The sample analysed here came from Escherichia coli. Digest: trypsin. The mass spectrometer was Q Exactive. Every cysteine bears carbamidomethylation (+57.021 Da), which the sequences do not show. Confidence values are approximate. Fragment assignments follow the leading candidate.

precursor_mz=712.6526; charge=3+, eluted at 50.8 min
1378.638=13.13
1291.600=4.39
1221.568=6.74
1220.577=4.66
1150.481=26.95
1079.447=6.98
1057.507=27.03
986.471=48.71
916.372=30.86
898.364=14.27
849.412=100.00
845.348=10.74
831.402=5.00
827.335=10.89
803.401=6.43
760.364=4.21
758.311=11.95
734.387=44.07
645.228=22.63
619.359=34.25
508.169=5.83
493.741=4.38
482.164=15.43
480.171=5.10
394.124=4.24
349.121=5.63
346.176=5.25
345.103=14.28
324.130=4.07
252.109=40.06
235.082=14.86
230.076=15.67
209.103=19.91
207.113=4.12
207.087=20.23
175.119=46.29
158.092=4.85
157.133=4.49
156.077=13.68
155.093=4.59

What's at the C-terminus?
The residue is arginine (R).

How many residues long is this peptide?
The peptide is 18 residues long.

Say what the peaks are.
ion	m/z
y1	175.119
y5	619.359
y6	734.387
y7	849.412
y8	986.471
y8++	493.741
y9	1057.507
y10	1220.577
y11	1291.600
y12	1378.638
b2	252.109
b4	482.164
b5	645.228
b6	758.311
b7	845.348
b8	916.372
b9	1079.447
b10	1150.481
y1-NH3	158.092
y7-H2O	831.402
b2-NH3	235.082
b3-H2O	349.121
b7-H2O	827.335
b8-H2O	898.364
int(AH)	209.103
int(ND)	230.076
int(AHN(+0.98))	324.130
int(NDD)	345.103
int(DDY)	394.124
int(NDDY)	508.169

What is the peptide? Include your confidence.
#1 HNDDYLSAYAHN(+0.98)DTMLVR | near certain, 99%

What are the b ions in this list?
b2, b4, b5, b6, b7, b8, b9 and b10.

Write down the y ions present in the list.
y1, y5, y6, y7, y8, y9, y10, y11 and y12.

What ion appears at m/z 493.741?
The peak at m/z 493.741 is y8++: the last 8 residues (HNDTMLVR), charge 2+.